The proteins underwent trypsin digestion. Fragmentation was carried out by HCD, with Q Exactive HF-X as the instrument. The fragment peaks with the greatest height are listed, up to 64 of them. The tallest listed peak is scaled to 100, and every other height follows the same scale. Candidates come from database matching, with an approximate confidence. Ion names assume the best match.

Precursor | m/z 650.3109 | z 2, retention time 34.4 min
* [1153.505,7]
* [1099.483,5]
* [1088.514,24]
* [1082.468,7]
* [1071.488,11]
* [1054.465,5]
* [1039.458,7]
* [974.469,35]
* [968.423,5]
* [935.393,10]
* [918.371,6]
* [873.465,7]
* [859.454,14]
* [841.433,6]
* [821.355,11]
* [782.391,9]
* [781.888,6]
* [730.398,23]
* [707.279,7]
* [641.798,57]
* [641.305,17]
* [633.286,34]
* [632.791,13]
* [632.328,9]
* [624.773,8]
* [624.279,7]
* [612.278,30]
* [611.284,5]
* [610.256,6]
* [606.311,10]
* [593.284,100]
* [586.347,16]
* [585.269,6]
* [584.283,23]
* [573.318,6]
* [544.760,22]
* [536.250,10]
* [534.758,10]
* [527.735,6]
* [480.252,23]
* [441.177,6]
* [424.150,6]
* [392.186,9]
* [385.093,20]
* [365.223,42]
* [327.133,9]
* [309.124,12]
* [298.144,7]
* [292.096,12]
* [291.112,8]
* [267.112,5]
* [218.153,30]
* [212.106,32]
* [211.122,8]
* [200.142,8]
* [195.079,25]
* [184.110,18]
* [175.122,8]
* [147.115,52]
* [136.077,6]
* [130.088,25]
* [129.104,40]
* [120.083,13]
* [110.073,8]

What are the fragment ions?
147.115 y1 +K
218.153 y2 +A
365.223 y3 +F
480.252 y4 +D
730.398 y6 +HL
974.469 y8 +DE
1088.514 y9 +N
544.760 y9^2+
593.284 y10^2+ +P
212.106 b2 +NP
441.177 b4 +ND
707.279 b6 +EH
935.393 b8 +LD
1082.468 b9 +F
1153.505 b10 +A
129.104 y1-18
130.088 y1-17
200.142 y2-18
841.433 y7-18
1071.488 y9-17
536.250 y9-17^2+
584.283 y10-18^2+
195.079 b2-17
309.124 b3-17
424.150 b4-17
918.371 b8-17
184.110 a2
1054.465 a9
641.305 parent-18^2+
641.798 parent-17^2+
267.112 internal EH
327.133 internal PND
110.073 imm. H
120.083 imm. F

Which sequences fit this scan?
#1 NPNDEHLDFAK, secure, 99%